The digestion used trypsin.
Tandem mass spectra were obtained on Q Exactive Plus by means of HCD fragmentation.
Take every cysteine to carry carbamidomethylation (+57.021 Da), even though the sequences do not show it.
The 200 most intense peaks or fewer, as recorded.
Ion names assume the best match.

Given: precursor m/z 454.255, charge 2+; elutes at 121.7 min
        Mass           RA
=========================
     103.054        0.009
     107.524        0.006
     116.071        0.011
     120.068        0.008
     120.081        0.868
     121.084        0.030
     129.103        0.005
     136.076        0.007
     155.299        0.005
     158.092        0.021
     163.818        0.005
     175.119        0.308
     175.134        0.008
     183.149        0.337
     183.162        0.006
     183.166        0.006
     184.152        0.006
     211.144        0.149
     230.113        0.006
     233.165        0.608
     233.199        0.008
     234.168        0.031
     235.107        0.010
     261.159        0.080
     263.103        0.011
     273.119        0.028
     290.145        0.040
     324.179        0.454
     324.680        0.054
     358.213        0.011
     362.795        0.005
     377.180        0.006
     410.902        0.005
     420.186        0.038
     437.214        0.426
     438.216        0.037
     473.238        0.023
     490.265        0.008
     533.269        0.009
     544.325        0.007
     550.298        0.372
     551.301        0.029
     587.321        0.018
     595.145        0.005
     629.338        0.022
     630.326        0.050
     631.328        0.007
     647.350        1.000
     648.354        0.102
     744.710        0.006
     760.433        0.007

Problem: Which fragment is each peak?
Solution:
  647.350 y5
  120.081 imm(F)
  233.165 a2
  324.179 y5(2+)
  437.214 y3
  550.298 y4
  183.149 internal LP-CO
  175.119 y1
  211.144 internal LP
  648.354 y5+i
  261.159 b2
  324.680 y5(2+)+i
  630.326 y5-NH3
  290.145 y2
  420.186 y3-NH3
  438.216 y3+i
  234.168 a2+i
  121.084 imm(F)+i
  551.301 y4+i
  273.119 y2-NH3
  473.238 internal PLFD
  629.338 y5-H2O
  158.092 y1-NH3
  263.103 internal FD
  358.213 b3
  235.107 internal FD-CO
  533.269 y4-NH3
  760.433 y6
  631.328 y5-NH3+i
  184.152 internal LP-CO+i

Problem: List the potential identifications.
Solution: FLPLFDR
Estimated probability: 0.99
Alternative assignments: nothing close

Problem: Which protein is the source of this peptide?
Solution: 10 kDa heat shock protein, mitochondrial (HSPE1, P61604), residues 9 to 15.

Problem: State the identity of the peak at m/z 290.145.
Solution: Assignment for m/z 290.145: y2, i.e. the last 2 residues (DR), charge 1+.

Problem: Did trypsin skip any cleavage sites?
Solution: Missed sites: 0.